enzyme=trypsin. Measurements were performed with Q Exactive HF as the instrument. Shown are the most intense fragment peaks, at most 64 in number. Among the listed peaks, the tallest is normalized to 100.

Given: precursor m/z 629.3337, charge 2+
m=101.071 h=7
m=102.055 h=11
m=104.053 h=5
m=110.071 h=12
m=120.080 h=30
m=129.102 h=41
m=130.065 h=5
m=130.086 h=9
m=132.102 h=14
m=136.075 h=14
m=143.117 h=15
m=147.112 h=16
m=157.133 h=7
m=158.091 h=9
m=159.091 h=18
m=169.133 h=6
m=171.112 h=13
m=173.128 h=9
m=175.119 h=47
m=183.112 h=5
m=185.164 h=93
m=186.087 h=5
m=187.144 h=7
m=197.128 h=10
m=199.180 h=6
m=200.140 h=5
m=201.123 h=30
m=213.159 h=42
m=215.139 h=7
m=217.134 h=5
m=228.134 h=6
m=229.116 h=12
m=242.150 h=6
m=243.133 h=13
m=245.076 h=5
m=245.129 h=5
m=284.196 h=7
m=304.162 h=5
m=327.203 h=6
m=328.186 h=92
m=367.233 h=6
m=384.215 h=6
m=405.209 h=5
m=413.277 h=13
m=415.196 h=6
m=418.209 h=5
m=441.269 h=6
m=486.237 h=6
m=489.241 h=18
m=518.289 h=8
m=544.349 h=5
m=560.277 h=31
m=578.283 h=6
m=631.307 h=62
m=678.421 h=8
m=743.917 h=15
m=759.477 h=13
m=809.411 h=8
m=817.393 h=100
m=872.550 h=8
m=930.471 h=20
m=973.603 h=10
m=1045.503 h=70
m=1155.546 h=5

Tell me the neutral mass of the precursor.
1256.653 Da = 2 × (m/z − 1.00728).

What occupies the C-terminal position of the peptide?
Arginine (R).

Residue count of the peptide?
The peptide has 11 residues.

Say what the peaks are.
175.119  y1 +R
304.162  y2 +E
489.241  y4 +AN
560.277  y5 +A
817.393  y7 +WA
930.471  y8 +I
1045.503  y9 +D
213.159  b2 +VI
328.186  b3 +D
441.269  b4 +I
158.091  y1-NH3
185.164  a2
413.277  a4
186.087  internal AN
201.123  internal ID-CO
229.116  internal ID
415.196  internal DIW
102.055  immonium E
159.091  immonium W

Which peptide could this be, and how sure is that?
* VIDIWAAANER (confidence 99%)

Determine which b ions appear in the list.
b2, b3 and b4.

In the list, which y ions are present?
y1, y2, y4, y5, y7, y8 and y9.

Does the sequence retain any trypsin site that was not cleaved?
None present.

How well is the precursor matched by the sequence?
Against the calculated m/z of 629.3329, the error is +1.2 ppm.